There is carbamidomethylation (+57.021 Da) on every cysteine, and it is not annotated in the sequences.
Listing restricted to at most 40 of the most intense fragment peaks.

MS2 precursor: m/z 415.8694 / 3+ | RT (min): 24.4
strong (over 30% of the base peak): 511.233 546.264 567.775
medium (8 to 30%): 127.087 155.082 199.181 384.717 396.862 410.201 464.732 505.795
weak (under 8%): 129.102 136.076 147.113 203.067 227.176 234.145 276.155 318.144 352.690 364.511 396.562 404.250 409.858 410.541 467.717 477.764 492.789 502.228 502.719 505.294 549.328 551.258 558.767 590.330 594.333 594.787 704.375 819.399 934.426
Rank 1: GPYCPRGPWR
Certainty: 0.90
Mods: only the fixed ones | Theoretical neutral mass: 1244.5873 Da
Ions assigned:
546.264	y8 2+
396.862	y9 3+
464.732	y7 2+
127.087	a2
384.717	y6 2+
155.082	b2
594.787	y9 2+
318.144	b3
136.076	immonium Y
364.511	y8 3+
Likely co-fragmented peptide: LLSDDNWKEK, 3+, precursor 416.55. Ions: y1 147.113, b2 227.176, y2 276.155, y3 404.250, y4 590.330, y5 704.375, y6 819.399, y7 934.426

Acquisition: Recorded for this sample: run type: standard. Fragmentation technique: HCD. No biological sample was used; the peptides were synthesised.